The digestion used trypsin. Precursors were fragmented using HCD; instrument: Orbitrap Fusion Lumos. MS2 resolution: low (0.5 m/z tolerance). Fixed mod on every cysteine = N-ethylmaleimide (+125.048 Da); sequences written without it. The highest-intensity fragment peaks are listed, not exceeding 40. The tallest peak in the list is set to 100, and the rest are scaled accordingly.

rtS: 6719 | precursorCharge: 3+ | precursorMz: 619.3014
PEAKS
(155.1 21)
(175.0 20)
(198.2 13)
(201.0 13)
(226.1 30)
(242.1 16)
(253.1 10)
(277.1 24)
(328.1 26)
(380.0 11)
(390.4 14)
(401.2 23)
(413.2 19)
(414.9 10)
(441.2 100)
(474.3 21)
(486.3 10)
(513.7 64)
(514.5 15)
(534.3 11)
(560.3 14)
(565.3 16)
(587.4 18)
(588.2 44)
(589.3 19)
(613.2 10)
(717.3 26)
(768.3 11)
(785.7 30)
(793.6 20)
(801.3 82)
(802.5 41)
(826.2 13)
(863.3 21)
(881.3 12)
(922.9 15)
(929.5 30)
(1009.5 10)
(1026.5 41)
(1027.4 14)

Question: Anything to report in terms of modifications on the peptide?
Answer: No, nothing to report.

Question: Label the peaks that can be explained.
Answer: 175.0 y1+ +R; 474.3 y4+ +EAV; 801.3 y7+ +PDD; 401.2 y7++; 929.5 y9+ +GA; 1026.5 y10+ +P; 513.7 y10++; 328.1 b2+ +CV; 441.2 b3+ +I; 588.2 b4+ +F; 717.3 b5+ +E; 201.0 a1+; 413.2 a3+; 560.3 a4+; 802.5 y7+ M+1; 1027.4 y10+ M+1

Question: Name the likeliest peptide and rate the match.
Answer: CVIFEIPGAPDDEAVR
Match confidence: very high